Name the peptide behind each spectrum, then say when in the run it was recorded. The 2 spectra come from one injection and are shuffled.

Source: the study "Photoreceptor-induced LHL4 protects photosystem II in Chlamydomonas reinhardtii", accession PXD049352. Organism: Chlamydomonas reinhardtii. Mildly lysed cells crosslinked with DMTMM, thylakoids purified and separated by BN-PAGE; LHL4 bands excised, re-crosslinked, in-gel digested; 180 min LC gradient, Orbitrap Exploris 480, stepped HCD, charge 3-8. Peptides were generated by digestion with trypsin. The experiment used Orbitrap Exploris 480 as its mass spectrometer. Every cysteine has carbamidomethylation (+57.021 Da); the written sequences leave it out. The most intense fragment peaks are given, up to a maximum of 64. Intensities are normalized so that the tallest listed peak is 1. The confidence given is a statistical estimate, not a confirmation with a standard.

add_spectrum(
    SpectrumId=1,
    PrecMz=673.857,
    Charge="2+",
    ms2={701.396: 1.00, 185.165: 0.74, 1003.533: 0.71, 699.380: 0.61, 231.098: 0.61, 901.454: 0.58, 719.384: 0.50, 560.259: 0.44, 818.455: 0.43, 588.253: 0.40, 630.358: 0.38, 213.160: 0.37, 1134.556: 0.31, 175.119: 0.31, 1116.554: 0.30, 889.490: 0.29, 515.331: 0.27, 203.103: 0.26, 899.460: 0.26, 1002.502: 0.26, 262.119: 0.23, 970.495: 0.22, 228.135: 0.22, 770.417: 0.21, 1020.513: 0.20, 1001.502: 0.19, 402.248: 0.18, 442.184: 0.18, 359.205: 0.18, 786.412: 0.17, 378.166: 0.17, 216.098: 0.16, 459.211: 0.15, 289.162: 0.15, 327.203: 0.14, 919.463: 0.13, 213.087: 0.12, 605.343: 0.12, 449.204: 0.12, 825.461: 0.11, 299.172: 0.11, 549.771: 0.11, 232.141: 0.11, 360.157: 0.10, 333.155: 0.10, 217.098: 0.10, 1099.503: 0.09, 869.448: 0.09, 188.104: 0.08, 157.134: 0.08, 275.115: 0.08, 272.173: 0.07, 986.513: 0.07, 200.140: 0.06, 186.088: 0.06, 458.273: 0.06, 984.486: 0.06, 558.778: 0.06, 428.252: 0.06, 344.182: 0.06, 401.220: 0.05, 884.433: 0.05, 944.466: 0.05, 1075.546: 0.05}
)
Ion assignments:
y9 1003.533
b2 231.098
y6 719.384
y7 818.455
y1 175.119
y8 889.490
a2 203.103
b9-H2O 970.495
y3 359.205
b2-H2O 213.087
y5 605.343
internal INA 299.172
y2 272.173
y9-NH3 986.513
y4 458.273
b3 344.182
y7-NH3++ 401.220
b10 1075.546
Top candidate: TEINAVNFVSPR (99%)
Eluted at 65.7 min

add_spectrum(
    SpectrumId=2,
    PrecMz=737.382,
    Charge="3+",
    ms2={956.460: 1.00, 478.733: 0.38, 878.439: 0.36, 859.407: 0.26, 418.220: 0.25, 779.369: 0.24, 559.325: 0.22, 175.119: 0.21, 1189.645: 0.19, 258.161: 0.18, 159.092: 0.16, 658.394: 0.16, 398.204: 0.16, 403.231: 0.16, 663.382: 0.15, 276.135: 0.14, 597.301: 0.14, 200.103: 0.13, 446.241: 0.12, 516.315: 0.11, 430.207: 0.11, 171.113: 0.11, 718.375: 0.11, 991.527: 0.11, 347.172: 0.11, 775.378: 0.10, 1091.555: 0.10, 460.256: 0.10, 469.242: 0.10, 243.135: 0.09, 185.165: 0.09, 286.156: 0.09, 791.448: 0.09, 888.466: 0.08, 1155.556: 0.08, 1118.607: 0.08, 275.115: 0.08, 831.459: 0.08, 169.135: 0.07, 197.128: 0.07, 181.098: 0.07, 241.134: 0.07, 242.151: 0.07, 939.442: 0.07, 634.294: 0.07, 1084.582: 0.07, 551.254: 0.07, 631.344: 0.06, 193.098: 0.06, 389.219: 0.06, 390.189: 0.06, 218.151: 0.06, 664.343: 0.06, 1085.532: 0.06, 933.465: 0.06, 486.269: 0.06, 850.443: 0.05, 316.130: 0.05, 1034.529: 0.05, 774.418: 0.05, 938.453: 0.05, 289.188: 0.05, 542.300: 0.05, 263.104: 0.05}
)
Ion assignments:
y8 956.460
y8++ 478.733
y7 859.407
y3 418.220
b5 559.325
y1 175.119
immonium W 159.092
b6 658.394
internal PTAQ 398.204
internal FQ 276.135
internal PTAQAQ 597.301
internal AQ 200.103
b4 446.241
y7++ 430.207
b2 171.113
internal AFQ 347.172
internal AFQI 460.256
internal PTAQA 469.242
y10 1155.556
internal VP-CO 169.135
internal VP 197.128
internal QI 242.151
y8-NH3 939.442
y5 634.294
internal FQI 389.219
y8-H2O 938.453
b5-NH3 542.300
Top candidate: VAFQIVPTAQAQPPQTN(+0.98)GWR (98%)
Eluted at 82.7 min